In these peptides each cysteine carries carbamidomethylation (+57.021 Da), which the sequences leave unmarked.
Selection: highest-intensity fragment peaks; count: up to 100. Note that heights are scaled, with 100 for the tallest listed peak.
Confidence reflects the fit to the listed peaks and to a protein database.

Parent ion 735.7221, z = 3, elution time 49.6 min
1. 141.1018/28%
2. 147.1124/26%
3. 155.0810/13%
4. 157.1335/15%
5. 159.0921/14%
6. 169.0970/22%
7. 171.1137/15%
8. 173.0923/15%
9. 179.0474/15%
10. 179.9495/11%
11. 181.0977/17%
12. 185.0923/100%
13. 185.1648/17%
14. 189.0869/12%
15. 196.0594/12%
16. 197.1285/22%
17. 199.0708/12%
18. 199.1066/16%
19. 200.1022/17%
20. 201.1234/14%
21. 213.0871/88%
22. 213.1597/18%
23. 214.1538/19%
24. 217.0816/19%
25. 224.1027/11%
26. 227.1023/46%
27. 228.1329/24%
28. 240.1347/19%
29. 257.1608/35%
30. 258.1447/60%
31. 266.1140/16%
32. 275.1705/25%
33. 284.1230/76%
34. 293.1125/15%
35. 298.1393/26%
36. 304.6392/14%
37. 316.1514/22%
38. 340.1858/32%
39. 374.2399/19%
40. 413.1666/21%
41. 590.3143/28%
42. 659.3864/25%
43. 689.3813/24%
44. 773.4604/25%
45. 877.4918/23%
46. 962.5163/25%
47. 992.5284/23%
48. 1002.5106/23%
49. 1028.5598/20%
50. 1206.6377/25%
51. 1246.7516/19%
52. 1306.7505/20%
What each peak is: 147.1124 (y1 +K), 275.1705 (y2 +Q), 374.2399 (y3 +V), 590.3143 (y5 +SE), 689.3813 (y6 +V), 1028.5598 (y9 +PEI), 213.0871 (b2 +DP), 284.1230 (b3 +A), 413.1666 (b4 +E), 257.1608 (y2-18), 258.1447 (y2-17), 266.1140 (b3-18), 185.0923 (a2), 298.1393 (int. PAE), 316.1514 (int. VSE), 340.1858 (int. IPE)
Putative peptide: DPAENVNARPIPEIVSEVQK (confidence 0.90)
Calculated monoisotopic mass: 2204.1437 Da | Error: +0.3 ppm | Backbone bonds with an ion: 9 of 19 | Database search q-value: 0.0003 | Protein's organism: Madurella mycetomatis | Measured neutral mass: 2204.144 Da | Order taken from the database: D1-P2, N5-I11, P12-I14, S16-E17

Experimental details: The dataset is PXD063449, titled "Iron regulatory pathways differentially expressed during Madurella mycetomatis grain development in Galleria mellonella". Organism of origin: Madurella mycetomatis. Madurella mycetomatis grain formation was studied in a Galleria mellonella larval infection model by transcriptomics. Sample details: strain: MM55; material: mycelia; treatment: iron limitation; time: 7 days; medium: iron-deplete yeast nitrogen base with glucose and glutamine, pH 6.5; extract: SDS lysate, FASP tryptic digest. Digestion was done with trypsin. Recorded with HCD fragmentation (instrument: Q Exactive).